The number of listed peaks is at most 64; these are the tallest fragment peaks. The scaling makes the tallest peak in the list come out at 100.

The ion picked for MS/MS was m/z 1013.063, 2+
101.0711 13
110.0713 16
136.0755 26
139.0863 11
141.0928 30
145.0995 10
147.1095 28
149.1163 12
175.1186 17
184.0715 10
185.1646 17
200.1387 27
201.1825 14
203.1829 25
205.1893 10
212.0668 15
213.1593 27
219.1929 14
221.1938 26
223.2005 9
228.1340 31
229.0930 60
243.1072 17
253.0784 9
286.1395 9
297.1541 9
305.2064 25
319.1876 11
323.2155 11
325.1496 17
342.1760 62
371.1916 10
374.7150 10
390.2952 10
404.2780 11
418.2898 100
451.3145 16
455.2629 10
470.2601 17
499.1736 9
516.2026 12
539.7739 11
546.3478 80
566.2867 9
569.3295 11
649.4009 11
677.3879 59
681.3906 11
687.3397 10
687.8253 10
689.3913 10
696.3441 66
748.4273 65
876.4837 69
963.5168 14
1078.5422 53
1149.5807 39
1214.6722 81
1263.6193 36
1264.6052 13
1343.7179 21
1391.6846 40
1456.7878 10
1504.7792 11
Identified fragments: y1 +R (175.1186); y7 (689.3913); y12 (1214.6722); y13 +E (1343.7179); y14 +L (1456.7878); b2 +LV (213.1593); b6 (569.3295); a2 (185.1646)
Putative peptide: LVVADALEPVSIESGATVVR - 75% or none of these - 25%
Measured neutral mass: 2024.111 Da

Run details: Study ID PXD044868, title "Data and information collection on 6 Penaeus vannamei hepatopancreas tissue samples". The material is from Penaeus vannamei. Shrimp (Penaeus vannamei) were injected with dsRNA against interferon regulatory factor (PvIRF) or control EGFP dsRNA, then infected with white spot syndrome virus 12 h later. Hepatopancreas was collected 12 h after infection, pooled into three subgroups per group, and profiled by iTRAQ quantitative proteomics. enzyme=trypsin. The experiment used Q Exactive HF as its mass spectrometer.